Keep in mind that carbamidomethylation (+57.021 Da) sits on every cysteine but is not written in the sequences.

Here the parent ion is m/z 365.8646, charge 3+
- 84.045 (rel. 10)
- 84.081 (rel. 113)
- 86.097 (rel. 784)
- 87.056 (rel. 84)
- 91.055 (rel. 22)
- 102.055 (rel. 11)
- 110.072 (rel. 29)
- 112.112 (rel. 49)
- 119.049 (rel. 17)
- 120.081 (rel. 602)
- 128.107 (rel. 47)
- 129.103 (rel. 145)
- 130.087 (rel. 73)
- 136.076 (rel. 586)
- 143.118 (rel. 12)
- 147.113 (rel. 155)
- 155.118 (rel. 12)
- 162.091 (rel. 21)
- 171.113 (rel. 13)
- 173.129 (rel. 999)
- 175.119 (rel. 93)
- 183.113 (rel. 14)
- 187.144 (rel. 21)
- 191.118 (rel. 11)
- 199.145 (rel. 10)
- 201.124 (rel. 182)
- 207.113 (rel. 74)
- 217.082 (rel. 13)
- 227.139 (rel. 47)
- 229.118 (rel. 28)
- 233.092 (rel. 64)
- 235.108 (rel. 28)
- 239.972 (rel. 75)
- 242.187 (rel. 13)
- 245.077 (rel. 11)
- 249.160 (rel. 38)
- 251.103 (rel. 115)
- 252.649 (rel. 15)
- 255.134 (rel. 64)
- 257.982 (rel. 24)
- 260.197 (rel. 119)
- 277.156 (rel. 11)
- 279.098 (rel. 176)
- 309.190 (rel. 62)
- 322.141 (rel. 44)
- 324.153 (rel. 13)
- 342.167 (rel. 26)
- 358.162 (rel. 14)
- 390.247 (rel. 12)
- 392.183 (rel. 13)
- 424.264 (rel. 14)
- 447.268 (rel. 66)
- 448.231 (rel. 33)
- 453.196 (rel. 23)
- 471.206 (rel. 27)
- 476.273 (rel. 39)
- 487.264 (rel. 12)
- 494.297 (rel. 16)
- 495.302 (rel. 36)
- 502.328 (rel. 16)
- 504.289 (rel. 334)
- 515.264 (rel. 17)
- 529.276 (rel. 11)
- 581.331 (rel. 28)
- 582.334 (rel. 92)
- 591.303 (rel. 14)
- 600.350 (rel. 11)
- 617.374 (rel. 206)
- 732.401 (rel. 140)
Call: SLYN[+0.9840]LGGSKR
Confidence in the match: 0.99
Could also be: none in contention
Modifications: deamidation on N4
Chemical formula: C47H78N14O16
Precursor error: -0.0 ppm
Intensity explained: 64%
Bonds covered: 7 of 9
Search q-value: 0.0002
Source protein: Keratin, type II cytoskeletal 5 (KRT5, P13647)
Position in protein: 64-73
Species: Homo sapiens
Order not shown by the fragments: S1-L2, S8-K9
Interpreted peaks: Imm-K-NH3 (84.081); Imm-L/I (86.097); Imm-Y (136.076); internal LG-CO (143.118); internal LG (171.113); a2 (173.129); y1 (175.119); b2-H2O (183.113); b2 (201.124); internal N[+0.9840]L (229.118); internal LY-CO (249.160); internal YN[+0.9840]-CO (251.103); y5(2+) (252.649); internal LY (277.156); internal YN[+0.9840] (279.098); y6(2+) (309.190); y3 (390.247); internal LYN[+0.9840] (392.183); y4 (447.268); y8(2+) (448.231); y5-NH3 (487.264); y5 (504.289); y6-NH3 (600.350); y6 (617.374); y7 (732.401)

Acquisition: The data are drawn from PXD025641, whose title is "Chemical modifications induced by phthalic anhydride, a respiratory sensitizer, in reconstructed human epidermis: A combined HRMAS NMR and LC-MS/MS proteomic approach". Sample source (organism): Homo sapiens. Recorded for this sample: material: reconstructed human epidermis; treatment: phthalic anhydride (13C). Digestion: trypsin. What were the spectra measured on? Q Exactive HF.